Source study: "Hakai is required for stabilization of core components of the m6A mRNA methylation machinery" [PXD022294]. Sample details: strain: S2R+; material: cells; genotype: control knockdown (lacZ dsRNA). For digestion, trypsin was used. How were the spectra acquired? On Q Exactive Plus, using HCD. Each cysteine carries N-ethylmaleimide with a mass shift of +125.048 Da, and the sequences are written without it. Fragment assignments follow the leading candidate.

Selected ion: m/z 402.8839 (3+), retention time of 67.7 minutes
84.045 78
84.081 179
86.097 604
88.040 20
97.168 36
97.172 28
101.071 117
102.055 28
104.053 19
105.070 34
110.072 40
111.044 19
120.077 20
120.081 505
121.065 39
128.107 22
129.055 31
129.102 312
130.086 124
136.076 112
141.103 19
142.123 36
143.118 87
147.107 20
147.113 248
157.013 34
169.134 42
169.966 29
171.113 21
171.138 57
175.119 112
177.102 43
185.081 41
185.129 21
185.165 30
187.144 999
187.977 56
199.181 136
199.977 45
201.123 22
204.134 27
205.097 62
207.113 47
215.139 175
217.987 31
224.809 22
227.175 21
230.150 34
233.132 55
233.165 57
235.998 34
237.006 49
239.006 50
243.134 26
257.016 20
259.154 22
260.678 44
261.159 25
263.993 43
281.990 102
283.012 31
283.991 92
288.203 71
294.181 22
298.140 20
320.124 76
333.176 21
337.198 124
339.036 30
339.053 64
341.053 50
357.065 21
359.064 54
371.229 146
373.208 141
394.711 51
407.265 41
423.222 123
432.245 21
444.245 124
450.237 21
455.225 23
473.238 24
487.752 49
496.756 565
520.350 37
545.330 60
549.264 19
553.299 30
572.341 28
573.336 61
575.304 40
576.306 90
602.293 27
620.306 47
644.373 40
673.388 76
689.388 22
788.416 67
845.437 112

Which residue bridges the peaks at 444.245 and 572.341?
Spacing 128.096 -> lysine (K), residue mass 128.095.

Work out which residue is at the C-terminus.
K, that is, lysine.

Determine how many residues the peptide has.
11 residues long.

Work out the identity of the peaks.
E-H2O immonium: 84.045
K-NH3 immonium: 84.081
L/I immonium: 86.097
D immonium: 88.040
E immonium: 102.055
F immonium: 120.081
y1-H2O+: 129.102
y1-NH3+: 130.086
y1+: 147.113
FG-CO internal: 177.102
a2+: 187.144
FG internal: 205.097
b2+: 215.139
TK internal: 230.150
LF-CO internal: 233.165
LF internal: 261.159
APE internal: 298.140
FGD internal: 320.124
y6++: 337.198
y3+: 373.208
y7++: 394.711
y8++: 423.222
y4+: 444.245
y9-H2O++: 487.752
y9++: 496.756
y10++: 553.299
y5+: 572.341
y6+: 673.388
y7+: 788.416
y8+: 845.437

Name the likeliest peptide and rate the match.
TLFGDTKAPEK
Match confidence: 99%
Alternatives: n/a

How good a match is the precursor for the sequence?
The theoretical m/z is 402.8837, which gives an error of +0.6 ppm.

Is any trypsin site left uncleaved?
1; cleavage was missed after K7.